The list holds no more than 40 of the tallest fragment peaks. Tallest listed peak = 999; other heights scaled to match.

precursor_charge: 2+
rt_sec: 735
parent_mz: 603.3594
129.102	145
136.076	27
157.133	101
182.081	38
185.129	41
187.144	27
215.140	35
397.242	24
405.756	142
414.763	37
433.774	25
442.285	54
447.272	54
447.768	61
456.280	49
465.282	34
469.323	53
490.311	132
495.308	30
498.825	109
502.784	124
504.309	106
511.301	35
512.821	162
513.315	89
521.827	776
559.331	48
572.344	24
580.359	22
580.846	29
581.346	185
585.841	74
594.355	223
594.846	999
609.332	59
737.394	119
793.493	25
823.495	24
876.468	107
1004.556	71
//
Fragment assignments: 182.081: y1, 609.332: y5, 737.394: y6, 511.301: y8(2+), 185.129: b2, 469.323: b4, 405.756: b7(2+), 456.280: b8(2+), 512.821: b9(2+), 876.468: y7-NH3, 1004.556: y8-NH3, 502.784: y8-NH3(2+), 559.331: y9-NH3(2+), 580.359: b5-NH3, 397.242: b7-NH3(2+), 447.272: b8-H2O(2+), 447.768: b8-NH3(2+), 504.309: b9-NH3(2+), 157.133: a2, 594.355: prec-H2O(2+), 594.846: prec-NH3(2+), 187.144: int. TL-CO, 215.140: int. TL, 136.076: imm. Y
First choice: ALKRQGRTLY - confident, 99%
Molecular formula: C53H92N18O14
Precursor error: +0.2 ppm
Backbone bonds with an ion: 6 of 9
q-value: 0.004
Measured neutral mass: 1204.704 Da

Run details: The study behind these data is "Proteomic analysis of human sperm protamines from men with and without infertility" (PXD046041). The sample originates from Homo sapiens. Hypotonic sperm lysis, reduction/alkylation, HCl acid extraction and TCA precipitation of protamines; SDS-PAGE protamine 1/2 bands digested with trypsin, chymotrypsin or elastase; nanoLC C18 30 min gradient, Orbitrap Fusion Lumos data-dependent MS/MS. Recorded for this sample: material: sperm; extract: acid-extracted protamines, gel bands of protamine 1 and 2. Proteolytic enzyme: chymotrypsin. Acquisition instrument: Orbitrap Fusion Lumos.